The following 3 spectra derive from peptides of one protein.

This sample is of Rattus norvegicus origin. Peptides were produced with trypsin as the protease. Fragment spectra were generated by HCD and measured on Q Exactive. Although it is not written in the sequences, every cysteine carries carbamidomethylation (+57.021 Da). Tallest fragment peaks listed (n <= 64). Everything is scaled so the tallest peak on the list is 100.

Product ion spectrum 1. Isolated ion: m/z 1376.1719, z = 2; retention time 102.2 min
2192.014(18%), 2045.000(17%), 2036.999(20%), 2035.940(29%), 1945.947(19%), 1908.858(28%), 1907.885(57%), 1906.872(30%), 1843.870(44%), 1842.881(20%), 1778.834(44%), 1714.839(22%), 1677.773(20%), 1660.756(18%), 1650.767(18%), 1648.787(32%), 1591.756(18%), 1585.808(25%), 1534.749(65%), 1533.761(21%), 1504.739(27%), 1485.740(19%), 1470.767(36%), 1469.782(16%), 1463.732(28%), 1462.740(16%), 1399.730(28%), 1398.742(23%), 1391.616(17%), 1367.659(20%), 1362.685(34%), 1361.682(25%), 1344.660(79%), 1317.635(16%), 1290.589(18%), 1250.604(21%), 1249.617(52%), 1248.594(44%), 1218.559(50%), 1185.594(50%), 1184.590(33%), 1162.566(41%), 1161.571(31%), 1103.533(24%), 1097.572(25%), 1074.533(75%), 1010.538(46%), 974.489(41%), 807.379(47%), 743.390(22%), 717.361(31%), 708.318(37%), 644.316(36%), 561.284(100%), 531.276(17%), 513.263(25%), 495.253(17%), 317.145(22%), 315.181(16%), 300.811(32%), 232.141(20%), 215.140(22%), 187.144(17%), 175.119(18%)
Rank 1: TITSQWKEEDATLSSPAVVM[Oxidation]PTMGR
Match probability: 0.95
Annotation: 175.119 [y1+]; 187.144 [a2+]; 215.140 [b2+]; 232.141 [y2+]; 315.181 [internal WK]; 317.145 [internal TSQ]; 513.263 [b5-H2O+]; 531.276 [b5+]; 561.284 [y5+]; 644.316 [y6-CH4SO+]; 708.318 [y6+]; 717.361 [b6+]; 807.379 [y7+]; 974.489 [b8+]; 1010.538 [y10-CH4SO+]; 1074.533 [y10+]; 1097.572 [y11-CH4SO+]; 1103.533 [b9+]; 1161.571 [y11+]; 1162.566 [y11+ 13C]; 1218.559 [b10+]; 1248.594 [y12+]; 1344.660 [y13-NH3+]; 1361.682 [y13+]; 1362.685 [y13+ 13C]; 1367.659 [prec-NH3++]; 1398.742 [y14-CH4SO+]; 1462.740 [y14+]; 1463.732 [y14+ 13C]; 1469.782 [y15-CH4SO+]; 1485.740 [b13-H2O+]; 1533.761 [y15+]; 1648.787 [y16+]; 1660.756 [b15-NH3+]; 1677.773 [b15+]; 1842.881 [y18-CH4SO+]; 1906.872 [y18+]; 1907.885 [y18+ 13C]

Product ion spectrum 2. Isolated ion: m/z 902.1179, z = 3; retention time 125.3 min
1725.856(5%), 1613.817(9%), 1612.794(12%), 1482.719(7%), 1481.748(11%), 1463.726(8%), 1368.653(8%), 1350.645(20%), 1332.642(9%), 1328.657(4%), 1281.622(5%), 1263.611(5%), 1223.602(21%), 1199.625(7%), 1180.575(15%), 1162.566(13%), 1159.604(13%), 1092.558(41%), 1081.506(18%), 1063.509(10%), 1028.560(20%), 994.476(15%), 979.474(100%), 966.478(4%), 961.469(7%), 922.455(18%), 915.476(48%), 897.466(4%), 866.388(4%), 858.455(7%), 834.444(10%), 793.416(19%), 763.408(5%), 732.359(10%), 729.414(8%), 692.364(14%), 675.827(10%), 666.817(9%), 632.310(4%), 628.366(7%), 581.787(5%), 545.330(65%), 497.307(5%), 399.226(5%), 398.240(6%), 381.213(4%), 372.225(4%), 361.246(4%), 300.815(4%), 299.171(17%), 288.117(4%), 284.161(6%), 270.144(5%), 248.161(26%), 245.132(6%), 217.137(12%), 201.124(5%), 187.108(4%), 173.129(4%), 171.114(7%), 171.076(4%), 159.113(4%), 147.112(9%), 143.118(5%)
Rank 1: GLQVVEHACSVTSLMLGETM[Oxidation]PSITK
Match probability: 0.99
Annotation: 143.118 [a2+]; 147.112 [y1+]; 159.113 [internal SV-CO]; 171.114 [b2+]; 173.129 [internal VT-CO]; 187.108 [internal SV]; 201.124 [internal VT]; 217.137 [internal LM-CO]; 245.132 [internal LM]; 248.161 [y2+]; 288.117 [internal GET]; 299.171 [b3+]; 361.246 [y3+]; 381.213 [b4-NH3+]; 398.240 [b4+]; 399.226 [internal PSIT]; 497.307 [b5+]; 545.330 [y5+]; 581.787 [b11-H2O++]; 628.366 [y6-CH4SO+]; 632.310 [b12-H2O++]; 675.827 [b13-H2O++]; 692.364 [y6+]; 729.414 [y7-CH4SO+]; 763.408 [b7+]; 793.416 [y7+]; 834.444 [b8+]; 858.455 [y8-CH4SO+]; 915.476 [y9-CH4SO+]; 922.455 [y8+]; 961.469 [y9-H2O+]; 966.478 [a9+]; 979.474 [y9+]; 994.476 [b9+]; 1028.560 [y10-CH4SO+]; 1063.509 [b10-H2O+]; 1081.506 [b10+]; 1092.558 [y10+]; 1159.604 [y11-CH4SO+]; 1162.566 [b11-H2O+]; 1180.575 [b11+]; 1223.602 [y11+]; 1263.611 [b12-H2O+]; 1281.622 [b12+]; 1350.645 [b13-H2O+]; 1368.653 [b13+]; 1463.726 [b14-H2O+]; 1481.748 [b14+]; 1612.794 [b15+]; 1725.856 [b16+]

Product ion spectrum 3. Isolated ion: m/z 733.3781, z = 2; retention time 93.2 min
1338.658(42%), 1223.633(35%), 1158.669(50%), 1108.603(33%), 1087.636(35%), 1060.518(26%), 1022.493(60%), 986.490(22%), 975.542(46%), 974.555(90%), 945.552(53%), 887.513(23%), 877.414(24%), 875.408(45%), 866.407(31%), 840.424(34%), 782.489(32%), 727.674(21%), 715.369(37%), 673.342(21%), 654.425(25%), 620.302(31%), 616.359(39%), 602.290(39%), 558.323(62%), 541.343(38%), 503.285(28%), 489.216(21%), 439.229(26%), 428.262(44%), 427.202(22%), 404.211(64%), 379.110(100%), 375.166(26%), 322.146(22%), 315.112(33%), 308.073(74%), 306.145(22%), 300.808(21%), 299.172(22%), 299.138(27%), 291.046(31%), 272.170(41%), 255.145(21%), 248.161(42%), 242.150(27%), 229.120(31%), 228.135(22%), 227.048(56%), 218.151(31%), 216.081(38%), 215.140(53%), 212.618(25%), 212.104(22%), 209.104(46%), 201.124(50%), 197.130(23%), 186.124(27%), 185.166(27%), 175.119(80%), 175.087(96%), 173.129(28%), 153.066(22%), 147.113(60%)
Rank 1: CM[Oxidation]ALSTAVLVGEAK
Match probability: 0.90
Annotation: 147.113 [y1+]; 201.124 [y2-NH3+]; 218.151 [y2+]; 308.073 [b2+]; 315.112 [b3-CH4SO+]; 379.110 [b3+]; 404.211 [y4+]; 503.285 [y5+]; 616.359 [y6+]; 887.513 [y9+]; 974.555 [y10+]; 1087.636 [y11+]; 1158.669 [y12+]

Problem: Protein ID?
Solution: Methylmalonate-semialdehyde/malonate-semialdehyde dehydrogenase [acylating], mitochondrial (Aldh6a1, Q02253).

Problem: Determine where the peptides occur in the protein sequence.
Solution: GLQVVEHACSVTSLMLGETMPSITK (141-165), CMALSTAVLVGEAK (317-330), TITSQWKEEDATLSSPAVVMPTMGR (511-535).

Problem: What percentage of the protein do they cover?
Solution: 64 of 535 residues; coverage 12%.